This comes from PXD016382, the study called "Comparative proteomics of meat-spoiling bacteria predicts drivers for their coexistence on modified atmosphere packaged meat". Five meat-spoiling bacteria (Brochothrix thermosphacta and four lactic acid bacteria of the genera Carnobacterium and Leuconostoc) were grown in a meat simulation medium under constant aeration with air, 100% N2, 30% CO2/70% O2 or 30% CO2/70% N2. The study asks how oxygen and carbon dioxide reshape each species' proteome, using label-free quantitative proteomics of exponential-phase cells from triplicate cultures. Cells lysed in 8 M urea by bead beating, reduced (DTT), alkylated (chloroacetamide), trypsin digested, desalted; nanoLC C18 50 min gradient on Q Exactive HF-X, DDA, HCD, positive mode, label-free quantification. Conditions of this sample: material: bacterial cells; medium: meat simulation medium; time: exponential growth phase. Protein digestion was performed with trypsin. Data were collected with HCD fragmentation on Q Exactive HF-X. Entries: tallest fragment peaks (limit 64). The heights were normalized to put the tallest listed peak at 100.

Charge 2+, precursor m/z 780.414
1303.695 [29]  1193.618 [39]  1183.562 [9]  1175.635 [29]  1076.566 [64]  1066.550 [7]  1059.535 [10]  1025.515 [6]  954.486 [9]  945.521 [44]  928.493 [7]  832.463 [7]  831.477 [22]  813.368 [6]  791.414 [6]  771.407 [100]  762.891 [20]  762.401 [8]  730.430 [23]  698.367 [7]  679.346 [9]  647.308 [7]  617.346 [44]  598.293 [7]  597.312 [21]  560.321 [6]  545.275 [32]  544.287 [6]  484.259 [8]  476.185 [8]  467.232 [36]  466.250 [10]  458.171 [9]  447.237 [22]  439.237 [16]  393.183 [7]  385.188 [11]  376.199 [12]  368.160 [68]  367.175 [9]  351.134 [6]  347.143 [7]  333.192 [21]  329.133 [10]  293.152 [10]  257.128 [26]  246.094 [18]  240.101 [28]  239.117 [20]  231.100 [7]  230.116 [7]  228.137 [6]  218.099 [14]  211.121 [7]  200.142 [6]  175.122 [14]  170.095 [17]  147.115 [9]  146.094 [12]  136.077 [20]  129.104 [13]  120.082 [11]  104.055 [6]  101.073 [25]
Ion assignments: y1 (175.122), y3 (376.199), y4 (447.237), y5 (560.321), y6 (617.346), y7 (730.430), y8 (831.477), y9 (945.521), y10 (1076.566), y11 (1175.635), y12 (1303.695), b2 (257.128), b3 (385.188), b4 (484.259), y9-NH3 (928.493), y10-NH3 (1059.535), b2-H2O (239.117), b2-NH3 (240.101), b3-H2O (367.175), b3-NH3 (368.160), b4-H2O (466.250), b4-NH3 (467.232), b7-NH3 (813.368), a1 (101.073), precursor-H2O++ (771.407), internal-QV-CO (200.142), internal-QV (228.137), Imm-M (104.055)
Likeliest peptide: QQQVMNTLGLANSR
Chance of being right: 99%
Molecular formula: C63H110N22O22S; Matched intensity: 62%; Bonds covered: 11 of 13; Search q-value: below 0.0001
Probably co-isolated: NMTEIYSAAYPAAQQGEISHR/3 at m/z 779.71, with b2 (246.094), b3 (347.143), b4 (476.185), y6 (698.367), y8 (954.486), y11 (1193.618)